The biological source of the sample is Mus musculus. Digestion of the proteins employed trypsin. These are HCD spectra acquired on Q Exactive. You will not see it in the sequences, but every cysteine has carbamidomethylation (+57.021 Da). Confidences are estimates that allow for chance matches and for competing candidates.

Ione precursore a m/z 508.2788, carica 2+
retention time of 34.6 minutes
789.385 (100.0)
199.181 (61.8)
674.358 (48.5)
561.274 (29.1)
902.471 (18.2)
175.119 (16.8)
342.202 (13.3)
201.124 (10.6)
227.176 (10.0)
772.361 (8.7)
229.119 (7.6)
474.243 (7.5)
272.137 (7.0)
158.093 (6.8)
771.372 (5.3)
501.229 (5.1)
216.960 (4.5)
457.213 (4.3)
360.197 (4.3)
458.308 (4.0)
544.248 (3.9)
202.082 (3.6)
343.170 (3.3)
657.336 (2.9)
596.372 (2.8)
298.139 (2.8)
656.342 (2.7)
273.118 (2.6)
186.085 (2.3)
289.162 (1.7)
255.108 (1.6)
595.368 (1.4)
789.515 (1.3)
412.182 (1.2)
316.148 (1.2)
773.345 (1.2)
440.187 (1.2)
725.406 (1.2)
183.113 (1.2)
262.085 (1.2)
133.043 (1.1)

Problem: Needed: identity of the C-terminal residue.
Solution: Arginine (R)

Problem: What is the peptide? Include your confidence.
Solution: IIDLSNANR
Certainty: 0.99
Close rivals: nothing close

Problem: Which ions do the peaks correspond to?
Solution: 789.385 (y7+); 199.181 (a2+); 674.358 (y6+); 561.274 (y5+); 902.471 (y8+); 175.119 (y1+); 342.202 (b3+); 201.124 (int LS); 227.176 (b2+); 772.361 (y7-NH3+); 229.119 (int ID); 474.243 (y4+); 272.137 (y2-NH3+); 158.093 (y1-NH3+); 771.372 (y7-H2O+); 457.213 (y4-NH3+); 360.197 (y3+); 544.248 (y5-NH3+); 202.082 (int SN); 343.170 (y3-NH3+); 657.336 (y6-NH3+); 298.139 (int DLS-H2O); 656.342 (y6-H2O+); 273.118 (int SNA); 186.085 (int NA); 289.162 (y2+); 255.108 (int SNA-H2O); 316.148 (int DLS); 183.113 (int LS-H2O)

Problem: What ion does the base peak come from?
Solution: Ion y7+ is the peak at m/z 789.385: the last 7 residues (DLSNANR), charge 1+.

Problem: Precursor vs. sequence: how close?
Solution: m/z (calc) = 508.2802; error = -2.7 ppm.

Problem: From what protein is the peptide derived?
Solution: Major urinary protein 11 (Mup11, P04938), residues 167 to 175; it is shared, with other genes numbering 13.

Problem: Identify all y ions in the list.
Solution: y1, y2, y3, y4, y5, y6, y7 and y8.